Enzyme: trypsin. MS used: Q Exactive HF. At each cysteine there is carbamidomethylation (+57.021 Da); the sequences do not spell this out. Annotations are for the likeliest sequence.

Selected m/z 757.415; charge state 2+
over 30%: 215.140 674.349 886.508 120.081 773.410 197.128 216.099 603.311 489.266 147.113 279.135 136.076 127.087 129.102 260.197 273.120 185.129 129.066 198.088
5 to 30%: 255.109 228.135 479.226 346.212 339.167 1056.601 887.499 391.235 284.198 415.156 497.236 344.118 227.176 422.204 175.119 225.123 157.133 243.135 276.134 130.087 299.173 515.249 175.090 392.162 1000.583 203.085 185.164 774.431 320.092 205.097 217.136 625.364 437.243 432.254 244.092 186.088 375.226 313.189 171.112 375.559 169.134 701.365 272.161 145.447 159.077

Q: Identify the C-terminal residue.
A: Lysine, K.

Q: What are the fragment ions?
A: 129.102 (y1-18), 130.087 (y1-17), 147.113 (y1), 215.140 (a2), 225.123 (b2-18), 243.135 (b2), 255.109 (int NTG-18), 260.197 (y2), 272.161 (int TGI), 273.120 (int NTG), 284.198 (int GIL), 339.167 (b3-18), 344.118 (int NGGD), 375.226 (y3), 489.266 (y5), 497.236 (b5-18), 515.249 (b5), 603.311 (y6), 674.349 (y7), 773.410 (y8), 886.508 (y9), 1056.601 (y11)

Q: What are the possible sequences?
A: EINTGILVANGGDLK (very high)

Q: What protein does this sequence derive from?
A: Bifunctional protein GlmU (glmU, B4F0E9, Proteus mirabilis), residues 167 to 181.

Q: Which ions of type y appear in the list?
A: y1, y2, y3, y5, y6, y7, y8, y9 and y11.

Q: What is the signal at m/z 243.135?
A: The annotation at m/z 243.135 is b2, which stands for the first 2 residues (EI), charge 1+.